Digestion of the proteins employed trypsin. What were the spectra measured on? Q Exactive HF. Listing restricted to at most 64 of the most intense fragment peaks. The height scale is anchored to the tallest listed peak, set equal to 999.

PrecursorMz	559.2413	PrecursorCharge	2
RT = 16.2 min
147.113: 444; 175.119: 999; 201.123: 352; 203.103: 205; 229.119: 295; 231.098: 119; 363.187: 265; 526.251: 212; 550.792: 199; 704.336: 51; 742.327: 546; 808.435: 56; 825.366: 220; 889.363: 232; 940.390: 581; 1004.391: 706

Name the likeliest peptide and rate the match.
IDM[Oxidation]SEYSEK
Certainty: 85%
Competing matches: LDM[Oxidation]SEYSEK (confidence 15%)

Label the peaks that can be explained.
[(1004.391, "y(8)"), (940.390, "y(8)-64"), (742.327, "y(6)"), (147.113, "y(1)"), (201.123, "a(2)"), (229.119, "b(2)"), (363.187, "y(3)"), (889.363, "y(7)"), (825.366, "y(7)-64"), (526.251, "y(4)")]

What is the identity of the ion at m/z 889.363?
The ion at m/z 889.363 is y(7), corresponding to the last 7 residues (MSEYSEK), charge 1+.

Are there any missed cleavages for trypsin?
Count: 0.

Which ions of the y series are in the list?
y1, y3, y4, y6, y7 and y8.